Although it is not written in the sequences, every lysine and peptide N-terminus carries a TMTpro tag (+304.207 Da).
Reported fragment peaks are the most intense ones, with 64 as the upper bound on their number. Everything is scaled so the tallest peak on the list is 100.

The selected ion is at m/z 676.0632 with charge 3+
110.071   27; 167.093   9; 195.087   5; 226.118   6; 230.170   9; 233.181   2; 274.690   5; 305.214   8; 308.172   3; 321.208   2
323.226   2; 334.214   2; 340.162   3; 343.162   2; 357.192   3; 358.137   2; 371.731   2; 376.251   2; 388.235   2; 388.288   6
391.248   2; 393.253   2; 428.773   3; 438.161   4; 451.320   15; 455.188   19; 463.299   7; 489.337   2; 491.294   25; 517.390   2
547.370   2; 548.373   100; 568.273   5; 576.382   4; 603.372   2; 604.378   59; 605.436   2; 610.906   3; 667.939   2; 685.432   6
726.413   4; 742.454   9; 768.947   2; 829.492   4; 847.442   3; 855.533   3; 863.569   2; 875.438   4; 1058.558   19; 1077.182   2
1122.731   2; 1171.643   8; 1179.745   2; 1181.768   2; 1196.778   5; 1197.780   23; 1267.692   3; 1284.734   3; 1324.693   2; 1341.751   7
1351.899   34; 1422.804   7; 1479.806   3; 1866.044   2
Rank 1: WLPQNDLLGHPK, probability 90%; WIPQNDLLGHPK, probability 10%
Mass alone cannot separate the I and L versions.
Modified residues: only the fixed ones
Calculated mass: 2025.1657 Da
Explained intensity: 71%
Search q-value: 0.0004
Order not shown by the fragments: P3-Q4, N5-D6
Identified fragments (top candidate): 548.37 [y2]; 604.38 [b2]; 110.07 [Imm-H]; 491.29 [b1]; 455.19 [int PQND]; 1058.56 [b6]; 451.32 [y1]; 742.45 [y4]; 167.09 [int GH-CO]; 1171.64 [b7]; 305.21 [whole tag]; 1422.80 [y10]; 1341.75 [b9]; 463.30 [a1]; 226.12 [int PQ]; 685.43 [y3]; 195.09 [int GH]; 274.69 [y2^2+]; 568.27 [int PQNDL]; 576.38 [a2]; 829.49 [b4]; 855.53 [y5]; 308.17 [int LGH]; 340.16 [int PQN]; 1284.73 [b8]; 1267.69 [b8-NH3]; 343.16 [int NDL]; 371.73 [y4^2+]; 358.14 [int QND]

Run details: Species of origin: Mus musculus. Recorded for this sample: strain: C57BL/6J; genotype: wild type; mixed in run: ages 6, 15, 24 and 30 months. Protease: trypsin. Acquisition instrument: Orbitrap Fusion Lumos.